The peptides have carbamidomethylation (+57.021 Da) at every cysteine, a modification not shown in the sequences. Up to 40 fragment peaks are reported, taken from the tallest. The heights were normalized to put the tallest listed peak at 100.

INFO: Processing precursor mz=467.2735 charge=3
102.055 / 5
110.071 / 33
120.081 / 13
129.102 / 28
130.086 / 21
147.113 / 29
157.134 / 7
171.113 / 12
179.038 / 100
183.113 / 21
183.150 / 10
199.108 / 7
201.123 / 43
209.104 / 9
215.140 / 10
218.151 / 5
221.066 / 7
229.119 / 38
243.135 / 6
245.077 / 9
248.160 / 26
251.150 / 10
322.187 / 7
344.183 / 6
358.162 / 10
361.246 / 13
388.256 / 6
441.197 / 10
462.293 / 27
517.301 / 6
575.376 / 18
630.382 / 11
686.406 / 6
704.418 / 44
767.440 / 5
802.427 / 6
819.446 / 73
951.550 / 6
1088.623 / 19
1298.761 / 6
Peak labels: 147.113 [y1]; 218.151 [y2]; 388.256 [y4]; 517.301 [y5]; 630.382 [y6]; 767.440 [y7]; 1088.623 [y10]; 1298.761 [y12]; 199.108 [b2]; 129.102 [y1-H2O]; 130.086 [y1-NH3]; 201.123 [y2-NH3]; 171.113 [a2]; 322.187 [internal-LHA]; 102.055 [imm. E]; 110.071 [imm. H]
Candidates:
- TPLHALHLELGAK (confident)
Elemental formula: C64H106N18O17
Intensity explained: 34%
Bond coverage: 9 of 12
Precursor neutral mass: 1398.799 Da

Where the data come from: The digest was prepared with trypsin. MS used: Orbitrap Fusion. Fragment peaks have been charge-reduced to 1+ wherever their charge could be determined.